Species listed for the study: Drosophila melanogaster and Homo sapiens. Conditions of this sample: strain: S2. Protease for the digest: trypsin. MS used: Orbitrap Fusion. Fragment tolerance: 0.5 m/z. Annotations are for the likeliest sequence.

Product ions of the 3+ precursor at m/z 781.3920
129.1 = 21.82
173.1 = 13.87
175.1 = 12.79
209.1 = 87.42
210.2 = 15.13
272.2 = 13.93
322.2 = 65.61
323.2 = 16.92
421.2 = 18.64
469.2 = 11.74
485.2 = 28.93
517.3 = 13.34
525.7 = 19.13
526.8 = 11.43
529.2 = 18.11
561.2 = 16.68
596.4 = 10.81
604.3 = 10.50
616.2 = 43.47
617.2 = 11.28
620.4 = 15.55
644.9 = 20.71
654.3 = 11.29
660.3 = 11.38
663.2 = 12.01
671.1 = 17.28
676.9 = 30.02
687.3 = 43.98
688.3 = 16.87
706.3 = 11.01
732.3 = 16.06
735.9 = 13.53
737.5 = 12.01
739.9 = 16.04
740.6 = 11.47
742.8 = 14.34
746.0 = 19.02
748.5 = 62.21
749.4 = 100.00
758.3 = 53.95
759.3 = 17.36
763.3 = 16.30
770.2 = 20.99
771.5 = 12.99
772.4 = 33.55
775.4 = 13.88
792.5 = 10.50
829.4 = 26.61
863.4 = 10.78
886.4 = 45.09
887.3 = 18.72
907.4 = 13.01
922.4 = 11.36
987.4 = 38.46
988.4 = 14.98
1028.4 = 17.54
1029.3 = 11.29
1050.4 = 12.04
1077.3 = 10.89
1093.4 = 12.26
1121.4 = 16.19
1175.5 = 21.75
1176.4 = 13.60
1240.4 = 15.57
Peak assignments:
* 175.1 = y(1)
* 272.2 = y(2)
* 529.2 = y(5)
* 616.2 = y(6)
* 687.3 = y(7)
* 758.3 = y(8)
* 829.4 = y(9)
* 886.4 = y(10)
* 987.4 = y(11)
* 922.4 = b(9)
* 525.7 = b(10) 2+
* 1121.4 = b(11)
* 561.2 = b(11) 2+
* 907.4 = b(19) 2+
* 209.1 = b(2)-NH3
* 322.2 = b(3)-NH3
* 748.5 = b(15)-H2O 2+
* 775.4 = p-H2O 3+
* 617.2 = y(6) isotope
* 688.3 = y(7) isotope
* 759.3 = y(8) isotope
* 887.3 = y(10) isotope
* 988.4 = y(11) isotope
First choice: KPLGPNNSNQASM(ox)TGAAASGSLPR 0.99
Modifications: oxidation on M13
Elemental formula: C95H160N32O35S
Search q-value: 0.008
Source protein: CLIP-associating protein (chb, Q9NBD7)
Protein positions: 606-629
Precursor neutral mass: 2341.154 Da
Stretches of unproven order: K1-N9, S12-M13, G20-L22